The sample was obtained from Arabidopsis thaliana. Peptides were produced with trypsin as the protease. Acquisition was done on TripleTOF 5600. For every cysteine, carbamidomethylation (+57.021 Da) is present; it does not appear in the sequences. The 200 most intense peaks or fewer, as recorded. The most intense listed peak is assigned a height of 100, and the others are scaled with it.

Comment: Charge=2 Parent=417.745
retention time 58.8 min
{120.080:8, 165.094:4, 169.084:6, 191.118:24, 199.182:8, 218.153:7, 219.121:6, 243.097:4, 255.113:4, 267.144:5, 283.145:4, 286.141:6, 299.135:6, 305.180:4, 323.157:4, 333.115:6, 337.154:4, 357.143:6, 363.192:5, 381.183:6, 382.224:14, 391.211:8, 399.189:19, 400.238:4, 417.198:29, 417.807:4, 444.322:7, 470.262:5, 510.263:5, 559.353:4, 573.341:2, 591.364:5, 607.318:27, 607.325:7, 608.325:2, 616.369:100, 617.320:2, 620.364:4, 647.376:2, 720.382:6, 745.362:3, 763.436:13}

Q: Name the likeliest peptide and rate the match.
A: AFGDLIAK (confident)

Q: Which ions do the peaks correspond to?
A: 616.369 y6, 191.118 a2, 382.224 y7++, 763.436 y7, 120.080 F immonium, 444.322 y4, 218.153 y2, 286.141 GDL internal, 559.353 y5, 617.320 b6

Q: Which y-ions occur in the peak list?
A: y2, y4, y5, y6 and y7.

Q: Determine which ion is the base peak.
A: m/z 616.369 represents y6, namely the last 6 residues (GDLIAK), charge 1+.